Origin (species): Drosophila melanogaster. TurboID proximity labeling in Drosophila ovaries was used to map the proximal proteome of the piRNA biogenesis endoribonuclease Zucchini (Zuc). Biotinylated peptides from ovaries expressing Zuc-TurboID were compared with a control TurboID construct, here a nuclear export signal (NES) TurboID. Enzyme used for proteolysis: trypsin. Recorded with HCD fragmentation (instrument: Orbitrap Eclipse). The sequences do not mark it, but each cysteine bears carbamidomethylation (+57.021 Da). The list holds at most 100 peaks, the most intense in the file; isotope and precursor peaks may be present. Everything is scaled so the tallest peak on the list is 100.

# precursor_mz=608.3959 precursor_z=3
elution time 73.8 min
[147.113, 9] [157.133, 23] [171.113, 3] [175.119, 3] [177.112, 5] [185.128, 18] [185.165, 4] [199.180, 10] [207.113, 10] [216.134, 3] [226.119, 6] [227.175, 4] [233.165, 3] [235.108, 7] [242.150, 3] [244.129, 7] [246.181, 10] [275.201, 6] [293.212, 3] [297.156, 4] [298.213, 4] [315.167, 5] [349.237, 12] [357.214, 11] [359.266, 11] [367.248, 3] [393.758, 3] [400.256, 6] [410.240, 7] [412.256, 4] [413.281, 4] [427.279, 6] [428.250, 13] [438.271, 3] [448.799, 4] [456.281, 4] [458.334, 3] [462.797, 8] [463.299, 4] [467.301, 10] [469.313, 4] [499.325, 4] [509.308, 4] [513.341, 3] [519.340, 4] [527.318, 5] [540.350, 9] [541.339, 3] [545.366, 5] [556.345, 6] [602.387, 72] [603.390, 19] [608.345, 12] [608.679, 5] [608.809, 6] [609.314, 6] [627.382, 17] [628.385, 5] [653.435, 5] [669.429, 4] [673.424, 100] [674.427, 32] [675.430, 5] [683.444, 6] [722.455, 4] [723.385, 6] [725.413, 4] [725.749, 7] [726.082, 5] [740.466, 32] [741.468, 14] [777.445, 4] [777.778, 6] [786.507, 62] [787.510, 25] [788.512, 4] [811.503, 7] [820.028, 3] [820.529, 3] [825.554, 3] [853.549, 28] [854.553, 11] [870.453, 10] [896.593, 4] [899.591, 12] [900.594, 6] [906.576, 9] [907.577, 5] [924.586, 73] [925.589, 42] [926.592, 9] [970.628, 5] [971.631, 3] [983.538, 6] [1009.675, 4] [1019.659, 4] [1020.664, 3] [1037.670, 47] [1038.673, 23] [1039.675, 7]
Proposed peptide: ALLSKGLGLAIIAGSVLVK, 99%
Modifications: none | Mass error: +0.2 ppm | Intensity explained: 76% | Backbone bonds with an ion: 15 of 18 | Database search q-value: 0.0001 | From protein: Mannose-P-dolichol utilization defect 1 protein homolog (CG3792, Q9VMW8) | Protein's organism: Drosophila melanogaster
Fragment assignments: 147.113 is y1, 157.133 is a2, 171.113 is internal GL, 185.128 is b2, 199.180 is internal LL-28, 216.134 is internal SK, 226.119 is internal GSV-18, 227.175 is internal LL, 242.150 is internal GLA, 244.129 is internal GSV, 246.181 is y2, 298.213 is b3, 315.167 is internal AGSV, 357.214 is internal GSVL, 359.266 is y3, 393.758 is y8(2+), 427.279 is b9(2+), 458.334 is y4, 462.797 is b10(2+), 463.299 is b10(2+) iso1, 513.341 is b5, 519.340 is b11(2+), 545.366 is y5, 602.387 is y6, 603.390 is y6 iso1, 673.424 is y7, 674.427 is y7 iso1, 675.430 is y7 iso2, 683.444 is b7, 722.455 is b8-18, 740.466 is b8, 741.468 is b8 iso1, 786.507 is y8, 787.510 is y8 iso1, 788.512 is y8 iso2, 820.028 is y17(2+), 820.529 is y17(2+) iso1, 825.554 is a9, 853.549 is b9, 854.553 is b9 iso1, 896.593 is a10, 899.591 is y9, 900.594 is y9 iso1, 906.576 is b10-18, 907.577 is b10-18 iso1, 924.586 is b10, 925.589 is b10 iso1, 926.592 is b10 iso2, 970.628 is y10, 971.631 is y10 iso1, 1009.675 is a11, 1019.659 is b11-18, 1020.664 is b11-18 iso1, 1037.670 is b11, 1038.673 is b11 iso1, 1039.675 is b11 iso2